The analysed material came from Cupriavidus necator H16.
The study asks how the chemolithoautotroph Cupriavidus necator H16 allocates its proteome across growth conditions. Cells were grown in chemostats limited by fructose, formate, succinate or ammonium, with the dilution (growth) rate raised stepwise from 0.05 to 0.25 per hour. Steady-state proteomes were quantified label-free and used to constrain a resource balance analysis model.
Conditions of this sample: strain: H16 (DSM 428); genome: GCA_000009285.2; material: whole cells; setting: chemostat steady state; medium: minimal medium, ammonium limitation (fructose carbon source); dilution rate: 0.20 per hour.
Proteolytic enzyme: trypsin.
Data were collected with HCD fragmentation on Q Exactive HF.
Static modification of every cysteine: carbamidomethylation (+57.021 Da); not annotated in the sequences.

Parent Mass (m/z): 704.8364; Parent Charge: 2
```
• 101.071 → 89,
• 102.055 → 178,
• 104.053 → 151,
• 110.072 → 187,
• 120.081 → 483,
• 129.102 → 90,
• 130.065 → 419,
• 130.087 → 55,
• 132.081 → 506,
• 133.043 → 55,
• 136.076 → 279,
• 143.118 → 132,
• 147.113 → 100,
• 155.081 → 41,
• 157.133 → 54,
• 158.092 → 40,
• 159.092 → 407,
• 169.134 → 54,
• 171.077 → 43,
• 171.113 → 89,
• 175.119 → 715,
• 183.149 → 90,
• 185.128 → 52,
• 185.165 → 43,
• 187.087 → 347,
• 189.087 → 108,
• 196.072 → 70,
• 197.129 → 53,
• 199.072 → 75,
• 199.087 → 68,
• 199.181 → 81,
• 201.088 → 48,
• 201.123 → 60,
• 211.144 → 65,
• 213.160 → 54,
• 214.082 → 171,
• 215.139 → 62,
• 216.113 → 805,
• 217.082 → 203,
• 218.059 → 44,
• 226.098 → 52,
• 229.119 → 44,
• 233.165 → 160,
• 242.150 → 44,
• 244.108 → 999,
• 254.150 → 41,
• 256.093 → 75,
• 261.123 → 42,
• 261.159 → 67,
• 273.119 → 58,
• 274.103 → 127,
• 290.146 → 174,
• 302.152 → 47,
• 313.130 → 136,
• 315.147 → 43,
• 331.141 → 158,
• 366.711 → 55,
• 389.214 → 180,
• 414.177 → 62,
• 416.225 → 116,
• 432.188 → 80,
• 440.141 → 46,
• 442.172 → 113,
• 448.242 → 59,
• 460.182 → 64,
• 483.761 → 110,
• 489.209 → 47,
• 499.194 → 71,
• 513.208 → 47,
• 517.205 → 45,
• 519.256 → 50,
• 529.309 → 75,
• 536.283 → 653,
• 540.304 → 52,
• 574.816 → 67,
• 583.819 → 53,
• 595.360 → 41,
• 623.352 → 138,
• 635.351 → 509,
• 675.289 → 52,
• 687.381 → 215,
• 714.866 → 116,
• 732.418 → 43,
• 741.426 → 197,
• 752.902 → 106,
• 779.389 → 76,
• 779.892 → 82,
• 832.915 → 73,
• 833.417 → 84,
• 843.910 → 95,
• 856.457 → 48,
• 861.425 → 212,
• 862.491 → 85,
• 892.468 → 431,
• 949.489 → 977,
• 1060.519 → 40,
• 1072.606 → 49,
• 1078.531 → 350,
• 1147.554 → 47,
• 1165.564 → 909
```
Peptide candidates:
1. GWSEGWAVFVDR, probability 0.99
Mods: none; Formula: C66H89N17O18; Protein match: Uncharacterized protein (PHG304, Q7WX38); Species: Cupriavidus necator; Measured neutral mass: 1407.658 Da
Assigned peaks: 244.108 (b2); 949.489 (y8); 1165.564 (y10); 216.113 (a2); 175.119 (y1); 536.283 (y4); 635.351 (y5); 120.081 (immonium F); 892.468 (y7); 159.092 (immonium W); 1078.531 (y9); 217.082 (int. SE); 389.214 (y3); 102.055 (immonium E); 290.146 (y2); 331.141 (b3); 313.130 (b3-H2O); 143.118 (int. AV-CO); 274.103 (int. SEG); 442.172 (b4-H2O); 189.087 (int. SE-CO); 171.113 (int. AV); 432.188 (a4); 199.072 (int. SE-H2O); 256.093 (int. SEG-H2O); 499.194 (b5-H2O); 460.182 (b4); 273.119 (y2-NH3); 226.098 (b2-H2O); 519.256 (y4-NH3); 1147.554 (y10-H2O); 489.209 (a5); 517.205 (b5); 315.147 (int. GWA); 1060.519 (y9-H2O); 158.092 (y1-NH3)